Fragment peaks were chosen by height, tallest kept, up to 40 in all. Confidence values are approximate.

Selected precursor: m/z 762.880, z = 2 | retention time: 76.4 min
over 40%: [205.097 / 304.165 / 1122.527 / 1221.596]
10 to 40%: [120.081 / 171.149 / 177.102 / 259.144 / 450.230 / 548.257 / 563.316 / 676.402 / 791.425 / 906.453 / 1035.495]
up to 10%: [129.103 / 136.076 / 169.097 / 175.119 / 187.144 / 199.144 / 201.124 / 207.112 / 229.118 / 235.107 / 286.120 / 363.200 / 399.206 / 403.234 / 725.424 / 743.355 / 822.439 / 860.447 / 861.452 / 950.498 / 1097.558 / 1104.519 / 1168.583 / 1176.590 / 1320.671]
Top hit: GFVVSEDDLLSSTR, probability 0.99
Monoisotopic mass: 1523.7468 Da
Backbone bonds with an ion: 11 of 13
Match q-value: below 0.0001
From protein: DNA topoisomerase 4 subunit A (parC, A0ABX6EJZ8)
Location: 627-640
Neutral mass: 1523.745 Da
What each peak is: {"F immonium": 120.081, "int VV-CO": 171.149, "y(1)": 175.119, "a(2)": 177.102, "int VV": 199.144, "int LS": 201.124, "b(2)": 205.097, "int DL": 229.118, "b(3)": 304.165, "y(3)": 363.200, "b(4)": 403.234, "y(4)": 450.230, "y(5)": 563.316, "y(6)": 676.402, "y(7)": 791.425, "y(8)": 906.453, "y(9)": 1035.495, "y(10)-H2O": 1104.519, "y(10)": 1122.527, "y(11)": 1221.596, "y(12)": 1320.671}

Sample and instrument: Organism of origin: Methylocystis hydrogenophila. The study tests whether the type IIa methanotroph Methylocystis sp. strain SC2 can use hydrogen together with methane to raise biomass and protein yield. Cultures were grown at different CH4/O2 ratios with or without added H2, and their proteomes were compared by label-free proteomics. Sample details: strain: SC2; material: cells. Peptides were generated by digestion with trypsin. Instrument | Q Exactive.